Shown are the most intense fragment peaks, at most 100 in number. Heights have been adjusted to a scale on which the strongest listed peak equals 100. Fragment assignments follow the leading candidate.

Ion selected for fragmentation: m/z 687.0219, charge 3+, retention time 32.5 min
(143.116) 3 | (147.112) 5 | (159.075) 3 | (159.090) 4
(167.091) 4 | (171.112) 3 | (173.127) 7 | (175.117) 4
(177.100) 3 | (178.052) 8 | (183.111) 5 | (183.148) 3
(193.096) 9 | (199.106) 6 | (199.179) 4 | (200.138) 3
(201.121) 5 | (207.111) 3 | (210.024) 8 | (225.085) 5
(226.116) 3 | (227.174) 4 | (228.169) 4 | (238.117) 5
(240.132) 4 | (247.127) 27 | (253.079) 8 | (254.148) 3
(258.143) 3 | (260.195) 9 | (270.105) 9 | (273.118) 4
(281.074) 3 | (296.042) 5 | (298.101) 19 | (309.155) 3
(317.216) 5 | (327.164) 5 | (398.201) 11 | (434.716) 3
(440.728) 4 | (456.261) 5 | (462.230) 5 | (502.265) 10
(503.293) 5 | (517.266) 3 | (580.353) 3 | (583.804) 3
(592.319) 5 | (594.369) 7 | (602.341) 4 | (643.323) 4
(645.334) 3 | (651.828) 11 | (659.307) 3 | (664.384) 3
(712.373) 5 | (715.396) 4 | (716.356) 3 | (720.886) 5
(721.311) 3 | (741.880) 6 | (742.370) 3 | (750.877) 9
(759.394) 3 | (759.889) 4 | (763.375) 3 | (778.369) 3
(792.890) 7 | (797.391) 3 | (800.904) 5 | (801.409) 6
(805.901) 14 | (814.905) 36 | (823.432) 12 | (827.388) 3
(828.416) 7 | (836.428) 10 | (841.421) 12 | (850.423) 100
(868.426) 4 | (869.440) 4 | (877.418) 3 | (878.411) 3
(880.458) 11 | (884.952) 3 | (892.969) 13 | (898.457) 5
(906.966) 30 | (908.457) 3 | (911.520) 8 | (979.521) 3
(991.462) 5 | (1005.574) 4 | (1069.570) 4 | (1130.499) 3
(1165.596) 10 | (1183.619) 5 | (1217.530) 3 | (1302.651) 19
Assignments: y2 (247.13) | b5 (580.35) | b8 (823.43) | b9 (880.46) | b9^2 (440.73) | b10 (979.52) | b12 (1165.60) | b13 (1302.65) | b13^2 (651.83) | b15^2 (750.88) | b16^2 (814.91) | b17^2 (850.42) | b18^2 (906.97) | y6-NH3 (643.32) | b15-H2O^2 (741.88) | b15-NH3^2 (742.37) | b16-H2O^2 (805.90) | b17-H2O^2 (841.42) | b18-NH3^2 (898.46) | PT-CO internal (171.11) | PT internal (199.11) | LL-CO internal (199.18) | LL internal (227.17) | PTQ-H2O internal (309.16) | PTQ internal (327.16) | PTQA internal (398.20)
Peptide candidates: {"RPVINAGDGVGEHPTQALLD": "almost certain, 99%"}
Modified residues: none | Share of listed intensity explained: 49% | Bonds covered: 10 of 19 | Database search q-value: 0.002 | From protein: Multifunctional protein CAD (CAD, P27708) | Precursor neutral mass: 2058.044 Da | Specificity: one end was not made by the enzyme | Order not shown by the fragments: R1-N5, A6-D8, G11-E12, P14-T15, L19-D20

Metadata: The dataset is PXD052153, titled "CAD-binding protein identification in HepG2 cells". Source species: Homo sapiens. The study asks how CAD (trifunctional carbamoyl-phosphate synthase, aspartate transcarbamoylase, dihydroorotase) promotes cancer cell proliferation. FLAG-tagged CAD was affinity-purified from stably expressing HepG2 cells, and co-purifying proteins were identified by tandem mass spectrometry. Anti-FLAG M2 agarose pull-down of FLAG-CAD from HepG2 cells, washed in ammonium bicarbonate, on-bead DTT/IAA reduction-alkylation and trypsin digestion, C18 cleanup; LC-MS/MS on Q Exactive. Sample details: strain: HepG2; material: cell lysate; genotype: stable expression of FLAG-tagged CAD; treatment: pull-down with bait FLAG-CAD; extract: anti-FLAG M2 affinity purification, on-bead tryptic digest. Digestion was done with trypsin. Instrument used: Q Exactive. Fragmentation used: HCD.